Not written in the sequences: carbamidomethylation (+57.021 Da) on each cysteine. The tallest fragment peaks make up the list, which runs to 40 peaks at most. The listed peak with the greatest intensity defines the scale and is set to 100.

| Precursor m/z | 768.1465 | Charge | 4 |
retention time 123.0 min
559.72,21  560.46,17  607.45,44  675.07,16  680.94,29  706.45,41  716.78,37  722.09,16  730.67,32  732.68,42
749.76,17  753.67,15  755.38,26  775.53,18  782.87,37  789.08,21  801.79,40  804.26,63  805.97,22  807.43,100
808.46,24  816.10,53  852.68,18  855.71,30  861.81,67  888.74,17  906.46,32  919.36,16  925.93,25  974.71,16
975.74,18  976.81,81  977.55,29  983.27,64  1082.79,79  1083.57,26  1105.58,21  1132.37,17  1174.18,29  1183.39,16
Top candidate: KYLQEICAVDQDFVKNPDVTVEAFLK
Probability correct: 99%
Mods: only the fixed ones
Mass error: +1.3 ppm
Intensity explained: 68%
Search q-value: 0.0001
Source protein: Elongation factor Ts (tsf, A6QGF7)
Ions assigned:
607.45,y5
675.07,b11++
680.94,y12++
706.45,y6
730.67,y13++
732.68,b12++
755.38,b19+++
775.53,b6
804.26,y14++
805.97,b13++
807.43,y7
808.46,y7 M+1
852.68,y15-H2O++
855.71,b14++
861.81,y15++
906.46,y8
919.36,b15++
925.93,y16++
976.81,b16++
983.27,y17++
1082.79,b18++
1105.58,b9
1132.37,b19++

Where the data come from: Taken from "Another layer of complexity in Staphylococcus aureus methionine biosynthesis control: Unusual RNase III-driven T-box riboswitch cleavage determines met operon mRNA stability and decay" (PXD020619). This one is from Staphylococcus aureus subsp. aureus str. Newman. Protein digestion was performed with trypsin. MS/MS fragmentation: CID. Fragment masses are of low resolution, good to about 0.5 m/z.